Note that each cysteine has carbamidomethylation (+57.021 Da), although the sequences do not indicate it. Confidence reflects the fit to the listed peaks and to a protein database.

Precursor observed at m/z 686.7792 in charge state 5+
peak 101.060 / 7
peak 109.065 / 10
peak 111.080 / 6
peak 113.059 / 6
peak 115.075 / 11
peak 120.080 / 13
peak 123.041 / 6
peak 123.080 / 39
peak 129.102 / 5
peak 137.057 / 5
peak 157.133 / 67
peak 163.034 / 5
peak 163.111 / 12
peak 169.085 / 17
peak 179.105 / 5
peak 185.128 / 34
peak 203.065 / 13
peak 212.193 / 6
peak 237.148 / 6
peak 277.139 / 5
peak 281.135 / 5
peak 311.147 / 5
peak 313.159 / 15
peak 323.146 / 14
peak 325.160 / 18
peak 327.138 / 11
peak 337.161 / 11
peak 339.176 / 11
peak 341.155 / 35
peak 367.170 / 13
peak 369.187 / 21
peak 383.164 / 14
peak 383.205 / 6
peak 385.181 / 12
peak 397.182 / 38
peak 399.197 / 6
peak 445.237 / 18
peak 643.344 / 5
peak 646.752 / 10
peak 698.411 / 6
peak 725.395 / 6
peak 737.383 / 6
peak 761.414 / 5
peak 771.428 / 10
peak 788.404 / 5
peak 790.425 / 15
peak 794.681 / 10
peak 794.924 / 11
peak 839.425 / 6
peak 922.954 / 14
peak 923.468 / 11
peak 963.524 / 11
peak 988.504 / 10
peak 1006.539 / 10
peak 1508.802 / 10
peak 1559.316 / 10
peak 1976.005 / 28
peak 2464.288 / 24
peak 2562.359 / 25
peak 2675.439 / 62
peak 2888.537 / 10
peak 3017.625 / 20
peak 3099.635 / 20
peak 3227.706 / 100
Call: AIAGTGANVIVTGGKVADIALHYANKYNIM(ox)LVR
Est. probability: 0.60
Neutral mass: 3428.860 Da
Interpreted peaks: 761.414: y6, 2562.359: y23, 2675.439: y24, 2888.537: y26, 963.524: y26+++, 1508.802: y28++, 1559.316: y29++, 185.128: b2, 3099.635: y29-H2O, 3227.706: y31-H2O, 737.383: b9-H2O, 1006.539: b22-H2O++, 157.133: a2

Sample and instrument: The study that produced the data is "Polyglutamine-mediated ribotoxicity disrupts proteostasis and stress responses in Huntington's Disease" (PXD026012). Species in the dataset: Homo sapiens and Mus musculus. Polysome or detergent-resistant aggregate proteins precipitated with methanol-chloroform, reduced, alkylated and trypsin digested in urea. Peptides were separated by nanoLC on a C18 EASY-Spray column and analysed by data-dependent MS/MS on a Q Exactive Plus or Orbitrap Elite. Digestion: trypsin. Charge deconvolution was applied to those fragments whose charge was readable.